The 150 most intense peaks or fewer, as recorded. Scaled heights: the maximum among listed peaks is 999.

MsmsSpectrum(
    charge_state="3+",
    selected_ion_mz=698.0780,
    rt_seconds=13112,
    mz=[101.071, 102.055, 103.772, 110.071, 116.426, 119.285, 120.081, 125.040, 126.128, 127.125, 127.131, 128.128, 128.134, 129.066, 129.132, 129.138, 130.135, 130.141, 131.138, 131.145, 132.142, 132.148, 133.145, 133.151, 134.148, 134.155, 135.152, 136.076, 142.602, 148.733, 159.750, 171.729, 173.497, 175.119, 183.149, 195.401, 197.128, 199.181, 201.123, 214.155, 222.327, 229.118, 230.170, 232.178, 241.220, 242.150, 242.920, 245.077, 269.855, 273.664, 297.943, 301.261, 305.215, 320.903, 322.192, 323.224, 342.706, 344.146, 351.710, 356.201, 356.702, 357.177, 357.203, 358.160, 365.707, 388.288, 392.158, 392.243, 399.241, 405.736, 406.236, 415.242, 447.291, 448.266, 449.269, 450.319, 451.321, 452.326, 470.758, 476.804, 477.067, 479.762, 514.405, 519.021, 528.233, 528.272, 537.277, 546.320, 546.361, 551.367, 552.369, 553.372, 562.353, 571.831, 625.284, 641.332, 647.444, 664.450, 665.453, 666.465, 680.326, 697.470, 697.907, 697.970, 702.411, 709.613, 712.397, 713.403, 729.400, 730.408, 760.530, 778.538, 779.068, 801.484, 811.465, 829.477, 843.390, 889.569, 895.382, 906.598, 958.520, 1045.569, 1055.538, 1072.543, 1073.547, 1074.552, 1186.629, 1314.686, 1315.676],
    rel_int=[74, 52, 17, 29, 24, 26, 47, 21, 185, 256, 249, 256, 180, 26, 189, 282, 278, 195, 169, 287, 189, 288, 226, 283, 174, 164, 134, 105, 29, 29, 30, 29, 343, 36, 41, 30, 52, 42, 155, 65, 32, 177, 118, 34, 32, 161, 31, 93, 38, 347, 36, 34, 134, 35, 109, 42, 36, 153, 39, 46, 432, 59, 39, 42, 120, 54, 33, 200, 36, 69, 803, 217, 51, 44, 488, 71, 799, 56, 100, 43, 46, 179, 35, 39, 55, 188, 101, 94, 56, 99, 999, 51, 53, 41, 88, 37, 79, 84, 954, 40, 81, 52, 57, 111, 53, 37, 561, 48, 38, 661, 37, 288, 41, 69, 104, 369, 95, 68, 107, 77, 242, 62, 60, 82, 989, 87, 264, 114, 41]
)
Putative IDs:
1. (tmtpro)-SGPPSVEDLQILTK(tmtpro) | 99%
Modified residues: a TMTpro tag on the N-terminus and a TMTpro tag on K14; Theoretical neutral mass: 2091.2073 Da; Error: +2.3 ppm; Intensity explained: 69%; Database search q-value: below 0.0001; Taxon: Mus musculus; Measured neutral mass: 2091.212 Da; Order not fixed by the main ion series: P4-S5
Peak annotations: Q immonium (101.071); E immonium (102.055); tag reporter (126.128); tag reporter (127.125); tag reporter (127.131); tag reporter (128.128); tag reporter (128.134); tag reporter (129.132); tag reporter (129.138); tag reporter (130.135); tag reporter (130.141); tag reporter (131.138); tag reporter (131.145); tag reporter (132.142); tag reporter (132.148); tag reporter (133.145); tag reporter (133.151); tag reporter (134.148); tag reporter (134.155); tag reporter (135.152); int(VE-CO) (201.123); int(LQ-CO) (214.155); int(VE) (229.118); int(LQ) (242.150); int(ED) (245.077); intact tag (305.215); int(VED) (344.146); int(DLQ) (357.177); int(EDL) (358.160); b1 (392.243); b2 (449.269); y1 (451.321); y1 isotope (452.326); int(PSVED) (528.233); b3 (546.320); y2 (552.369); y2 isotope (553.372); int(PPSVED) (625.284); y3-H2O (647.444); y3 (665.453); a5 (702.411); b5-H2O (712.397); b5-H2O isotope (713.403); b5 (730.408); y4-H2O (760.530); y4 (778.538); a6 (801.484); b6-H2O (811.465); b6 (829.477); y5-NH3 (889.569); y5 (906.598); b7 (958.520); b8-H2O (1055.538); b8 (1073.547); b8 isotope (1074.552); b9 (1186.629); b10 (1314.686)

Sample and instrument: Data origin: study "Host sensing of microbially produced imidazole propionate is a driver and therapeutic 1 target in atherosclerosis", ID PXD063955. The analysed material came from Mus musculus. The study tests whether the microbial metabolite imidazole propionate (ImP) drives atherosclerosis through the imidazoline-1 receptor in myeloid cells. Mouse bone marrow-derived macrophages and embryonic fibroblasts were treated in vitro with or without ImP (10 µM), with or without the receptor antagonist AGN192403, for 3 h, then analysed by proteomics and phosphoproteomics. Enzyme: trypsin. Fragment spectra were generated by HCD and measured on Orbitrap Fusion.